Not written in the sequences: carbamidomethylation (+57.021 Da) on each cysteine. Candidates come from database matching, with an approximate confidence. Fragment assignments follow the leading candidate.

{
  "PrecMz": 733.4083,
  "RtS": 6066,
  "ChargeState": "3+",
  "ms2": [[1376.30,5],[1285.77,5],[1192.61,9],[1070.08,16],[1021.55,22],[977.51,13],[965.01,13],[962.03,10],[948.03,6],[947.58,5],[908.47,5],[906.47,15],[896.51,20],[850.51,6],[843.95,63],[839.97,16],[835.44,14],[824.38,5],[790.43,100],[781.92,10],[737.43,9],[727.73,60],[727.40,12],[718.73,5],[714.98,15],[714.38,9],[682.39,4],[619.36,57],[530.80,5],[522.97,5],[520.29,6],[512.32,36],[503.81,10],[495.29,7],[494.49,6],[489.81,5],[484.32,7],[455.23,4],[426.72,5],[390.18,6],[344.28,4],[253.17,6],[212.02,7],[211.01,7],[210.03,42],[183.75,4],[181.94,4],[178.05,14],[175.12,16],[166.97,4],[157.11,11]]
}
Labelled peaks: 157.11 is y1-H2O, 175.12 is y1, 253.17 is b2-NH3, 390.18 is y3-NH3, 484.32 is a4, 495.29 is b4-NH3, 503.81 is b8++, 512.32 is b4, 520.29 is y4, 619.36 is y5, 682.39 is b12++, 727.40 is parent-H2O+++, 727.73 is parent-NH3+++, 737.43 is b6, 781.92 is b14-NH3++, 790.43 is b14++, 835.44 is y7, 839.97 is b15++, 843.95 is y15++, 850.51 is b7, 896.51 is b16++, 906.47 is y8, 908.47 is y16++, 962.03 is b17++, 965.01 is y17++, 977.51 is y9, 1021.55 is y18++, 1192.61 is y11
Sequences that fit:
1) RLLEPQLRSQAATDVLMTR, 0.99
Formula: C93H164N30O29S
Calculated monoisotopic mass: 2197.2001 Da
Precursor mass error: +1.3 ppm
Bonds covered: 15 of 18
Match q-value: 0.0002
Precursor neutral mass: 2197.203 Da

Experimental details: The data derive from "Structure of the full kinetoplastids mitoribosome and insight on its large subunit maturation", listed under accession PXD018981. Organisms in this study: Leishmania tarentolae and Trypanosoma cruzi cruzi. Proteolysis: trypsin. What were the spectra measured on? Q Exactive.